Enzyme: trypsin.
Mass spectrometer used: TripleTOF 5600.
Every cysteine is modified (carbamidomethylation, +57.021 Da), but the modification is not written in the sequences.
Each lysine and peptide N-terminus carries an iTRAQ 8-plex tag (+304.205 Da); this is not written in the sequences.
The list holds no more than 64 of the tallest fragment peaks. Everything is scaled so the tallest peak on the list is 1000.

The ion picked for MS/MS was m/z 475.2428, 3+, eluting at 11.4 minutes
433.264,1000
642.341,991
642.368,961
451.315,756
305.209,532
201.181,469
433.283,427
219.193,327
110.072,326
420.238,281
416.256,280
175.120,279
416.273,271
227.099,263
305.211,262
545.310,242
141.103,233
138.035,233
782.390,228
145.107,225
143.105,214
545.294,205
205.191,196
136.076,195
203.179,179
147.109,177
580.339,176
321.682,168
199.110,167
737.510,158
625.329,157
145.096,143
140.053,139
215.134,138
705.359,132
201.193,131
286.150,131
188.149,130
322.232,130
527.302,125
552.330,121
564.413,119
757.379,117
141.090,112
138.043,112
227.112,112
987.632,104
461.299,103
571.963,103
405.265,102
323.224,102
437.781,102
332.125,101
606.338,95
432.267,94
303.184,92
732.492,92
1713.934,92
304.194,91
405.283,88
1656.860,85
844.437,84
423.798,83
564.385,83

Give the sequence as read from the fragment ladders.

The 3+ precursor at m/z 475.2428 corresponds to a neutral mass of 1422.707 Da.

y-ion ladder, read starting at the C-terminus, from H2O plus a proton (19.018):
y1 175.120: +156.102 = R
y3 416.256: +241.136 = possibly L/I + Q (order not shown)
y4 545.310: +129.054 = E
y5 642.368: +97.058 = P
y6 757.379: +115.011 = D
Gap between the last y ion and the whole peptide (MH+): 666.33 = a stretch that the mass alone does not identify

Reading from the N-terminal end, the b series starts at a proton (1.007):
b1 433.264: +432.257 = Q with the terminal +304.21
b2 580.339: +147.075 = F
b4 782.390: +202.051 = possibly D + S (order not shown)

Between the cleavages of b 580.339 and y 757.379, by the precursor mass: 87.00 = S

Reading, N- to C-terminus: QFSDPE{241.136}R (unresolved stretches are given as masses).

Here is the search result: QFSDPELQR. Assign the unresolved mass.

LQ weighs 241.143, for the gap of 241.136.
The whole peptide comes to 1422.741 Da, against 1422.707 measured.

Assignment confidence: near certain
Peak assignments: 433.264 [b1], 642.368 [y5], 416.256 [y3], 175.120 [y1], 305.211 [intact tag], 545.310 [y4], 782.390 [b4], 580.339 [b2], 321.682 [y5(2+)], 625.329 [y5-NH3], 286.150 [y2-NH3], 527.302 [y4-H2O], 757.379 [y6], 405.283 [a1]